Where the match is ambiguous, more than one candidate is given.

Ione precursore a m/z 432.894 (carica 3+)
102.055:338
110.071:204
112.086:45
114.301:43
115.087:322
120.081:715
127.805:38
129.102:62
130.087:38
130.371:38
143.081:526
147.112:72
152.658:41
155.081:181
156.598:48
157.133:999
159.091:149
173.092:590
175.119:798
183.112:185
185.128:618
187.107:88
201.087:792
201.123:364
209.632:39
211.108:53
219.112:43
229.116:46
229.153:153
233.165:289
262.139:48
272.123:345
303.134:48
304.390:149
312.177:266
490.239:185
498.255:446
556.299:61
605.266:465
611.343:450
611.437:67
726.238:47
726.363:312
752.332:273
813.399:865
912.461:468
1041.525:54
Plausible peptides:
- LAAEVSDLWHR - confident
Mods: none
Theoretical neutral mass: 1295.6622 Da
Explained intensity: 73%
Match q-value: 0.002
Source protein: VDE lipocalin domain-containing protein (PCOR1329_LOCUS48686, A0ABN9UI66)
Measured neutral mass: 1295.660 Da
Stretches of unproven order: L1-A2, A3-E4
Interpreted peaks: 175.119 is y1 +R, 312.177 is y2 +H, 498.255 is y3 +W, 611.343 is y4 +L, 726.363 is y5 +D, 813.399 is y6 +S, 912.461 is y7 +V, 185.128 is b2 +LA, 157.133 is a2, 115.087 is int AA-CO, 143.081 is int AA, 173.092 is int AE-CO, 187.107 is int VS, 201.087 is int AE, 201.123 is int EV-CO, 211.108 is int EV-H2O, 229.116 is int EV, 272.123 is int AAE, 102.055 is Imm-E, 110.071 is Imm-H, 112.086 is Imm-R-NH3, 159.091 is Imm-W

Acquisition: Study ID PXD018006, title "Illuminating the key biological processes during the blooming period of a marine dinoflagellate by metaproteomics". The biological material was derived from Prorocentrum donghaiense. Sample details: material: cells (field phytoplankton); setting: coastal sea, dinoflagellate bloom area; extract: tryptic peptides, high-pH reversed-phase fraction. Proteins were cut into peptides with trypsin. Which instrument and fragmentation? Q Exactive HF and HCD.